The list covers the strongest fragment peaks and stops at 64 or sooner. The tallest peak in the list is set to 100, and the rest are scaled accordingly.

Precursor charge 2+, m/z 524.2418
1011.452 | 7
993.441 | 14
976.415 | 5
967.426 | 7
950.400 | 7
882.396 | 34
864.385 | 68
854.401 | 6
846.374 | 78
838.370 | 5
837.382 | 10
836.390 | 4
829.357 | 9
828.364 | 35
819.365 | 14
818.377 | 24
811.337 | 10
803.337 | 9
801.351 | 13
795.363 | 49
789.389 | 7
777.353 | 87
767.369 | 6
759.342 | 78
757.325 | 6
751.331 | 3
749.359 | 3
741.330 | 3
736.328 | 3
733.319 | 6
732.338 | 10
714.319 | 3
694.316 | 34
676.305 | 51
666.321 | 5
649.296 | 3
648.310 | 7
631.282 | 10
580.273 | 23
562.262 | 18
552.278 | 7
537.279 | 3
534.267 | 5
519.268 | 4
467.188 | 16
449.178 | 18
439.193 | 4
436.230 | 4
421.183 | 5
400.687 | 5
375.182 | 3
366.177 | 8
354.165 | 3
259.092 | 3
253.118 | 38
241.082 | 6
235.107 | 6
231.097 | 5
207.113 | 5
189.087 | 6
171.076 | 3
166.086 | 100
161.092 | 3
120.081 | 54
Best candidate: EEAHLNTSF
How sure: 99%
Elemental formula: C45H66N12O17 | Calculated monoisotopic mass: 1046.4669 Da | Precursor error: +2.1 ppm | Explained intensity: 61% | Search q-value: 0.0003 | Precursor neutral mass: 1046.469 Da
Interpreted peaks: 120.081 -> immonium F, 161.092 -> internal TS-CO, 166.086 -> y1, 171.076 -> internal TS-H2O, 189.087 -> internal TS, 231.097 -> a2, 235.107 -> y2-H2O, 241.082 -> b2-H2O, 253.118 -> y2, 259.092 -> b2, 354.165 -> y3, 436.230 -> internal AHLN, 439.193 -> a4, 449.178 -> b4-H2O, 467.188 -> b4, 552.278 -> a5, 562.262 -> b5-H2O, 580.273 -> b5, 666.321 -> a6, 676.305 -> b6-H2O, 694.316 -> b6, 767.369 -> a7, 777.353 -> b7-H2O, 789.389 -> y7, 795.363 -> b7, 854.401 -> a8, 864.385 -> b8-H2O, 882.396 -> b8

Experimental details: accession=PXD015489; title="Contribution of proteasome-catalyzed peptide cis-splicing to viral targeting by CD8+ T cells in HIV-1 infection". The sample was sourced from Homo sapiens. Experimental condition: strain: C8166; material: T cell line cells; treatment: HIV-1 IIIB infection; extract: HLA class I-bound peptides (W6/32 immunoprecipitation). Undigested sample; no protease applied. Data were collected on Orbitrap Fusion Lumos.